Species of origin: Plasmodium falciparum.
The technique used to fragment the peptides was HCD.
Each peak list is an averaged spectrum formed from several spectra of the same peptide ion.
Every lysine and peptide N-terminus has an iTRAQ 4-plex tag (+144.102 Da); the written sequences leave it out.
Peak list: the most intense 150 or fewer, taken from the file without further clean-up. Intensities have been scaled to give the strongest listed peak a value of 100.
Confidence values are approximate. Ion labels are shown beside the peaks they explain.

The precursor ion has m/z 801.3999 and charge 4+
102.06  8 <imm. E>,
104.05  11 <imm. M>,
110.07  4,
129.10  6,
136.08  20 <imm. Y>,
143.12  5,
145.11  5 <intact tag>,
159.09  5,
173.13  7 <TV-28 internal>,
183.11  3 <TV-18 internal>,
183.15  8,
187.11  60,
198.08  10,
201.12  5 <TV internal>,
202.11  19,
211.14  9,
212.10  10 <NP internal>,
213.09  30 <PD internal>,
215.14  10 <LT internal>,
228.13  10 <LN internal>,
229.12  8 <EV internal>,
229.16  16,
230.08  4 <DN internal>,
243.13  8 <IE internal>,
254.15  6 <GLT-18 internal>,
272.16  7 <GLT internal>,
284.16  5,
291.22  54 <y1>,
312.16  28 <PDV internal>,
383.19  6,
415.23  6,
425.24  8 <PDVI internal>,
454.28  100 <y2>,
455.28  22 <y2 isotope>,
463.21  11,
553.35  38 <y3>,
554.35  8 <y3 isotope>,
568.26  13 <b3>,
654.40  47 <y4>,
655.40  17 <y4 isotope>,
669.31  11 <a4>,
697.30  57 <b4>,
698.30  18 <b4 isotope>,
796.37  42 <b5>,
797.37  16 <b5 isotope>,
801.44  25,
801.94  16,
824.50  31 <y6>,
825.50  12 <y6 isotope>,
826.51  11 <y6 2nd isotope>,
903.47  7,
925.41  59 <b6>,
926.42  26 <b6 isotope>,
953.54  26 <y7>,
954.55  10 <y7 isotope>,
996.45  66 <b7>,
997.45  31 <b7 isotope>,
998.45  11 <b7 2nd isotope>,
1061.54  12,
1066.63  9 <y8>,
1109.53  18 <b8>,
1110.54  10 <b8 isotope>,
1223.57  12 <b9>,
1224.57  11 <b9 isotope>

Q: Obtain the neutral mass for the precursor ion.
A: (m/z − 1.00728) × 4 = 3201.570 Da.

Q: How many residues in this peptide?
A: Its length is 25 residues.

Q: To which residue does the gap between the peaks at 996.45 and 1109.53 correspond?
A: With a residue mass of 113.08, leucine or isoleucine (L/I) matches the gap of 113.08.

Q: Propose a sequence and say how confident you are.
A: EYMEVEALNPDVIEDNMLEGLTVYK, 99%

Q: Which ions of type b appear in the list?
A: b3, b4, b5, b6, b7, b8 and b9.

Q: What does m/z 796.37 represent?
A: The peak at m/z 796.37 is b5: the first 5 residues (EYMEV), charge 1+.